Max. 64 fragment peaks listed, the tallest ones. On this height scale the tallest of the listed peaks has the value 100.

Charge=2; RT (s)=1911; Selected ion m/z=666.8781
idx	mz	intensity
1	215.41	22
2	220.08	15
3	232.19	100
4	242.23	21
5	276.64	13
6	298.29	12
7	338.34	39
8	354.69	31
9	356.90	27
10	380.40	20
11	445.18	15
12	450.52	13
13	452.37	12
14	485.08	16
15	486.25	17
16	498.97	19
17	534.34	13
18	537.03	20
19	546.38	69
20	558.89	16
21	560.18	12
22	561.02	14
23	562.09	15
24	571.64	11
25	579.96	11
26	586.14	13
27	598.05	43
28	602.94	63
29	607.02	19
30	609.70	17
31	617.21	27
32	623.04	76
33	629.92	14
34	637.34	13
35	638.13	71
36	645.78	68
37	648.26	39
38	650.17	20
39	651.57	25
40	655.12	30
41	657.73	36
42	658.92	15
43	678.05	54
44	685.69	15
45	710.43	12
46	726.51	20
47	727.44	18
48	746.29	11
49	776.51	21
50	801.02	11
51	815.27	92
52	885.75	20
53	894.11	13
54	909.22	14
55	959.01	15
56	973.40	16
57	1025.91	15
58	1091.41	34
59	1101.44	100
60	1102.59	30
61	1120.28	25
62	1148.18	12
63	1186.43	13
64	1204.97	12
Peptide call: KLYLHAFLDGR
Chance of being right: 0.70
Close rivals: KIYLHAFLDGR, probability 0.25
Observed mass: 1331.742 Da
Fragment assignments for the leading candidate: y2 = 232.19; y5 = 607.02; y6 = 678.05; y7 = 815.27; y9 = 1091.41; y9(2+) = 546.38; y10(2+) = 602.94; b2 = 242.23; b5 = 655.12; b9 = 1101.44; y10-18 = 1186.43; b5-18 = 637.34; parent-18(2+) = 657.73; b9+i = 1102.59

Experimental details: Sample origin: Trichococcus patagoniensis. Sample details: strain: DSM 18806T; material: cells; treatment: growth at 30 °C; extract: French press lysate, in-gel tryptic digest; fraction: gel slice b. Cleaved with trypsin. The spectra come from LTQ Orbitrap, and fragmentation was by CID. Fragments were measured at unit resolution, so match them within 0.5 m/z.